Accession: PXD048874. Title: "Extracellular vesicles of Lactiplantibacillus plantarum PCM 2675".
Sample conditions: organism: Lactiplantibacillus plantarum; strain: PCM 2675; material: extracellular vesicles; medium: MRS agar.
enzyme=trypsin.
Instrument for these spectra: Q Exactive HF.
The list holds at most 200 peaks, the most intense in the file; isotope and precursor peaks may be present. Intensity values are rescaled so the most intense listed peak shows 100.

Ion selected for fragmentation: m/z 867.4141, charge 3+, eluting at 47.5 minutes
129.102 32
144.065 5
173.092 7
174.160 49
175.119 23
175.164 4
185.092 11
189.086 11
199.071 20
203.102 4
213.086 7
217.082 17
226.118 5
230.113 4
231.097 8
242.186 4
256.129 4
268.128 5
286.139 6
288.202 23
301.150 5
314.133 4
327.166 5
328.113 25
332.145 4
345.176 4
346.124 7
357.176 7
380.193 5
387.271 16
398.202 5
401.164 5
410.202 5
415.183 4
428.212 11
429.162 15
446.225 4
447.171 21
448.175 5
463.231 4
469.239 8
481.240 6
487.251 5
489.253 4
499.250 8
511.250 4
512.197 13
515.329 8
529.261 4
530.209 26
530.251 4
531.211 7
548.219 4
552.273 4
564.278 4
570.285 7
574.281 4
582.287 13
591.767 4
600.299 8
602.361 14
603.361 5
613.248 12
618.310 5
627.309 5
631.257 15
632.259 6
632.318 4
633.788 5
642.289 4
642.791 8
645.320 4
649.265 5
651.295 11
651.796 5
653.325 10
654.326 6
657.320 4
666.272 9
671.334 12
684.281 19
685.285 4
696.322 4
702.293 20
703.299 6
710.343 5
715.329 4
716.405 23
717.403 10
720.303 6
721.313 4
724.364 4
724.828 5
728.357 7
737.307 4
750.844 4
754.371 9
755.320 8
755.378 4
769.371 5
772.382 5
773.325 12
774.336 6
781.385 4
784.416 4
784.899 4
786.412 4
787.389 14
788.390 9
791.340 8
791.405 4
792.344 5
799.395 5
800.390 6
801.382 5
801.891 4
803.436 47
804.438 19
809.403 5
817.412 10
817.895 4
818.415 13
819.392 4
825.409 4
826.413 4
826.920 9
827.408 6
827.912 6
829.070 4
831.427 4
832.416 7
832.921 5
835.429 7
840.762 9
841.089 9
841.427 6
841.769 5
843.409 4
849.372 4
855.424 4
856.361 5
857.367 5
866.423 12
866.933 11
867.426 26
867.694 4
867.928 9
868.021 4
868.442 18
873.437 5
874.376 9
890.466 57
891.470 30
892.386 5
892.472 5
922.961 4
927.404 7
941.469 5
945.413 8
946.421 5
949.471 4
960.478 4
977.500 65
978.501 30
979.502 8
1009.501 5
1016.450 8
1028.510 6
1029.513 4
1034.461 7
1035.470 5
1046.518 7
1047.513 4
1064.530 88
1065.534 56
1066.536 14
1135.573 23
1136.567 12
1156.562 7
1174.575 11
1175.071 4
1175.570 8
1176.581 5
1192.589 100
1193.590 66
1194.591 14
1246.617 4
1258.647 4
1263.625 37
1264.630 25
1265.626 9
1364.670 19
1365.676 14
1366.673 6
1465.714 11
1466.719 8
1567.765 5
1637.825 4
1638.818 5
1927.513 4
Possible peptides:
  DTETTTAATAATTTAGASSSSNSQVLR (secure)
PTMs: none
Theoretical neutral mass: 2599.2209 Da
Mass error: -0.2 ppm
Share of listed intensity explained: 62%
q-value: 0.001
Termini: one end was not made by the enzyme
Peak assignments:
173.09 internal-TA
175.12 y1
185.09 internal-TT-H2O
189.09 a2
199.07 b2-H2O
203.10 internal-TT
213.09 internal-TE-H2O
217.08 b2
230.11 internal-TAG
231.10 internal-TE
288.20 y2
301.15 internal-TAGA
314.13 internal-TET-H2O
328.11 b3-H2O
332.15 internal-TET
345.18 internal-TTAA
346.12 b3
387.27 y3
429.16 b4-H2O
447.17 b4
448.18 b4 13C
489.25 y9++
515.33 y4
530.21 b5-H2O
531.21 b5-H2O 13C
548.22 b5
602.36 y5
603.36 y5 13C
631.26 b6-H2O
632.26 b6-H2O 13C
632.32 y13++
649.27 b6
702.29 b7-H2O
703.30 b7-H2O 13C
716.41 y6
717.40 y6 13C
720.30 b7
721.31 b7 13C
724.36 y15-H2O++
773.33 b8-H2O
786.41 y7-NH3
791.34 b8
792.34 b8 13C
803.44 y7
804.44 y7 13C
829.07 y26+++
873.44 y8-NH3
874.38 b9-H2O
890.47 y8
891.47 y8 13C
892.39 b9
892.47 y8 13C2
945.41 b10-H2O
946.42 b10-H2O 13C
960.48 y9-NH3
977.50 y9
978.50 y9 13C
979.50 y9 13C2
1016.45 b11-H2O
1034.46 b11
1035.47 b11 13C
1046.52 y10-H2O
1047.51 y10-H2O 13C
1064.53 y10
1065.53 y10 13C
1066.54 y10 13C2
1135.57 y11
1136.57 y11 13C
1174.58 y12-H2O
1175.57 y12-H2O 13C
1176.58 y12-H2O 13C2
1192.59 y12
1193.59 y12 13C
1194.59 y12 13C2
1263.63 y13
1264.63 y13 13C
1265.63 y13 13C2
1364.67 y14
1365.68 y14 13C
1366.67 y14 13C2
1465.71 y15
1466.72 y15 13C